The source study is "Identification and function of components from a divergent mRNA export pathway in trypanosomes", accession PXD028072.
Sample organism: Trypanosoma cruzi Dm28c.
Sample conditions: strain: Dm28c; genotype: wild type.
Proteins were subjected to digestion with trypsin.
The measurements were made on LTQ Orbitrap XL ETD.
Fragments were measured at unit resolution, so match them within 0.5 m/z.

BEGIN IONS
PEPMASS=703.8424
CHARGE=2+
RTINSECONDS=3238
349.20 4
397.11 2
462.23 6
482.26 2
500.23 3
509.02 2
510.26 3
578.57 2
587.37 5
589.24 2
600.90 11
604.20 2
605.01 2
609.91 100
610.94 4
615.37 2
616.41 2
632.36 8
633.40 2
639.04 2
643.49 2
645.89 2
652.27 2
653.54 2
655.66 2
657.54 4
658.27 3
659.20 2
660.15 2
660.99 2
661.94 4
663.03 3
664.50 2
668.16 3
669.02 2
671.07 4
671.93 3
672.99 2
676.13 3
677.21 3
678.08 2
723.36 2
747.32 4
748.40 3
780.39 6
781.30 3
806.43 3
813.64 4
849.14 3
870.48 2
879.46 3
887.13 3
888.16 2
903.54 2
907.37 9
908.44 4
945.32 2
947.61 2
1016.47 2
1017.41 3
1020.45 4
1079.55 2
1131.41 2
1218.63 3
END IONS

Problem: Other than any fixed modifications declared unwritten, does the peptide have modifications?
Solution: Yes, report carbamidomethylation on C6.

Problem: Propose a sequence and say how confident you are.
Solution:
#1 GMPTLC[Carbamidomethyl]DGILSSR - 99%

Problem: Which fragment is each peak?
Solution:
- y3, 349.20
- y4, 462.23
- b5-H2O, 482.26
- b5, 500.23
- y11-H2O²⁺, 600.90
- y11²⁺, 609.91
- y6-NH3, 615.37
- y6, 632.36
- y6 iso1, 633.40
- b6, 660.15
- y8, 907.37
- y8 iso1, 908.44
- b9, 945.32
- y9, 1020.45
- y11, 1218.63

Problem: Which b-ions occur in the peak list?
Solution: b5, b6 and b9.

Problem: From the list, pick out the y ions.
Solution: y3, y4, y6, y8, y9 and y11.